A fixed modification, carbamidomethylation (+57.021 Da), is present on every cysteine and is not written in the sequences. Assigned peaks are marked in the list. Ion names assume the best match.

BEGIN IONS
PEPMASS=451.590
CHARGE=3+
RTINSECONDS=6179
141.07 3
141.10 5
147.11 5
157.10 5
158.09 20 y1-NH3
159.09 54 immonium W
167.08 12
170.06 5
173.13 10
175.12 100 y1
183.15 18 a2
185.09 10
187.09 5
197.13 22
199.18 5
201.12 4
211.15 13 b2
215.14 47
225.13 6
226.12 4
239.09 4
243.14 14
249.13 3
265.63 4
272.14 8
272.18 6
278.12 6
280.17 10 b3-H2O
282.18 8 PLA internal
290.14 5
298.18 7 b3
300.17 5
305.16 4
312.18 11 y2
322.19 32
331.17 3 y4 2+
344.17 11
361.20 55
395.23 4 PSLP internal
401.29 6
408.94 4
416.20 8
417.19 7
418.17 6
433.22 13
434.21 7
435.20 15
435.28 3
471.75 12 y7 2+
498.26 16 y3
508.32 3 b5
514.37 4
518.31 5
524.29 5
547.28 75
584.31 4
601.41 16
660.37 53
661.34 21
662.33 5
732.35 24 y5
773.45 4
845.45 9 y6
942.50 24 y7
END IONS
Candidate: LPSLPLAYWHR
Posterior probability: 99%
Other candidates: nothing close
Calculated mass: 1351.7401 Da; Backbone bonds with an ion: 9 of 10; Measured neutral mass: 1351.748 Da

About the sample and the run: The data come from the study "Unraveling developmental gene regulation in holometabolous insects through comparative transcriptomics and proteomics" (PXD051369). Organism(s): Bombyx mori. Sample conditions: material: whole animal; time: egg, freshly laid (white); stage: egg. enzyme=trypsin. The instrument in this experiment was Orbitrap Exploris 480; ions were fragmented by HCD.